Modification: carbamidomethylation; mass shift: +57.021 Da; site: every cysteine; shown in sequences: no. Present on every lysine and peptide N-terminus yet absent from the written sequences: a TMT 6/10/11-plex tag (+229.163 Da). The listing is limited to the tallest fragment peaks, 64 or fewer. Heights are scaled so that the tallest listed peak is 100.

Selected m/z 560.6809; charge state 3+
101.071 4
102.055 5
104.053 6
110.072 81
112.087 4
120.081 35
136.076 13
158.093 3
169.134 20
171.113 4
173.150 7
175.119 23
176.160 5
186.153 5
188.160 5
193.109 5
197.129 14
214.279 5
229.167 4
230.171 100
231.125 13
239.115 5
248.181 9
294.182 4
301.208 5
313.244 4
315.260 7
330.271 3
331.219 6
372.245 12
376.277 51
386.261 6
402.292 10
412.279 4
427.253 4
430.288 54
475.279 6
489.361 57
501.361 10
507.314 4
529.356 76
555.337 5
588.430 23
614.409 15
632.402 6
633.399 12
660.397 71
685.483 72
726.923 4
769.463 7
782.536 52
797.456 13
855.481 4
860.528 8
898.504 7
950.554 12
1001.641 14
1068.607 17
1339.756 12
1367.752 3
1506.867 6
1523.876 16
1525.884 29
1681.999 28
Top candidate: SLVMHTPPVLK
Match probability: 0.99
Not ruled out: none
Modifications: only the fixed ones; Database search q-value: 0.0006; From protein: Proliferation marker protein Ki-67 (MKI67, P46013); Location: 538-548; Protein's organism: Homo sapiens; Residues the ladder does not order: S1-L2
Peak annotations: 230.17 [whole tag] | 110.07 [H immonium] | 529.36 [b3] | 685.48 [y4] | 660.40 [b4] | 489.36 [y2] | 430.29 [b2] | 782.54 [y5] | 376.28 [y1] | 588.43 [y3] | 169.13 [int PV-CO] | 197.13 [int PV] | 797.46 [b5] | 402.29 [a2] | 501.36 [a3] | 898.50 [b6] | 769.46 [a5] | 632.40 [a4] | 104.05 [M immonium] | 239.12 [int HT] | 412.28 [b2-H2O] | 294.18 [int PPV]

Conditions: The origin of the sample is Homo sapiens. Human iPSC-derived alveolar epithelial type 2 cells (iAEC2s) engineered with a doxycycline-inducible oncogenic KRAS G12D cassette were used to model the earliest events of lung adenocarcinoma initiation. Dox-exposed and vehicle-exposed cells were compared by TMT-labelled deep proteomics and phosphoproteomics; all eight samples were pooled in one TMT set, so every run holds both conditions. Sample details: strain: iPSC line with NKX2-1 GFP and SFTPC tdTomato reporters; material: iPSC-derived alveolar epithelial type 2 cells; genotype: doxycycline-inducible KRAS G12D in AAVS1; extract: whole proteome; tmt mix: doxycycline vs vehicle. Peptides were produced with trypsin as the protease. The mass spectrometer was Q Exactive HF-X. Peaks come from MaxQuant's processed lists, in which most multiply charged fragments are given as 1+.